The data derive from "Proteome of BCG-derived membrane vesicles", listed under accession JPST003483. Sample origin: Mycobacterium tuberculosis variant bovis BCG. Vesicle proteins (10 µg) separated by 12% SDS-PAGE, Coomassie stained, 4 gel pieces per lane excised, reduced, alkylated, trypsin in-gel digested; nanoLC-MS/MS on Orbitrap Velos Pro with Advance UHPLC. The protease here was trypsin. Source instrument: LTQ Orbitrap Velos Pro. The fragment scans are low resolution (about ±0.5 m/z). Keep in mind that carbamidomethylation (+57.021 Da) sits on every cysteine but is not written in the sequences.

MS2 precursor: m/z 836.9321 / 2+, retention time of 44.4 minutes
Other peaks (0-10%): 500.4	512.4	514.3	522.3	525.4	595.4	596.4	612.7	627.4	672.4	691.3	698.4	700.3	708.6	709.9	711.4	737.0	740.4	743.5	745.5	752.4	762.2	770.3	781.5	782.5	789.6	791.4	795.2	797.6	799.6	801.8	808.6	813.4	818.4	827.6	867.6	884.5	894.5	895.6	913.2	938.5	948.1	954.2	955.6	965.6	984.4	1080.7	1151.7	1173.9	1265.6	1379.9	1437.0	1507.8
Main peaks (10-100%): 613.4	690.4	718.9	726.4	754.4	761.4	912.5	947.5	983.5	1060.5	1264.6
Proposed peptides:
* LVDGDIIWAPAIDGAF, 99%
Modified residues: none
Elemental formula: C79H117N17O23
Precursor mass error: -0.7 ppm
Intensity explained: 78%
Cleavages seen: 6 of 15
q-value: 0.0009
Source protein: Type 1 encapsulin shell protein (enc, I6WZG6)
Residues: 198-213
Species: Mycobacterium tuberculosis
Precursor neutral mass: 1671.850 Da
Residues whose order the peaks leave open: L1-I6, P10-A11, D13-F16
Fragment assignments: 522.3: y5 | 595.4: b6-H2O | 613.4: b6 | 690.4: y7 | 691.3: y7 iso1 | 726.4: b7 | 761.4: y8 | 762.2: y8 iso1 | 884.5: a8 | 894.5: b8-H2O | 895.6: b8-H2O iso1 | 912.5: b8 | 947.5: y9 | 965.6: b9-H2O | 983.5: b9 | 984.4: b9 iso1 | 1060.5: y10 | 1151.7: b11 | 1264.6: b12 | 1265.6: b12 iso1